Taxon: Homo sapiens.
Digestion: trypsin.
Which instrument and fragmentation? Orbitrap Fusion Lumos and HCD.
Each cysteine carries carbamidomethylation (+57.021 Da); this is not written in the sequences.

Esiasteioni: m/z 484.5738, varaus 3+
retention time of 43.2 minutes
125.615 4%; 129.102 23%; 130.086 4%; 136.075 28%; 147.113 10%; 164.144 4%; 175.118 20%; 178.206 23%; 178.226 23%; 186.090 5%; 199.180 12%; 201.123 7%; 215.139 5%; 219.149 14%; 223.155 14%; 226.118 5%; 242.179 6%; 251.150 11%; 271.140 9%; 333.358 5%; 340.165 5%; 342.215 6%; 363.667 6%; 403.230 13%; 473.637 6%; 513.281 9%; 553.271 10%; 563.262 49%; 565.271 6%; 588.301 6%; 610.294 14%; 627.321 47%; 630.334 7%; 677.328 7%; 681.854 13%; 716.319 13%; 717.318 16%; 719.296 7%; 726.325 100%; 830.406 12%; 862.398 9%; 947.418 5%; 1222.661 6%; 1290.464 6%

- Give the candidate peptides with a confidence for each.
  VK[+114.0429]GNNVYCLDR
Estimated confidence: very high

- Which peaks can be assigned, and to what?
  726.325 y5, 563.262 y4, 627.321 b5, 136.075 Y immonium, 175.118 y1, 610.294 b5-NH3, 403.230 y3, 513.281 b4, 342.215 b2, 363.667 y5^2+

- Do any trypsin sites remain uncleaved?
  Zero missed sites.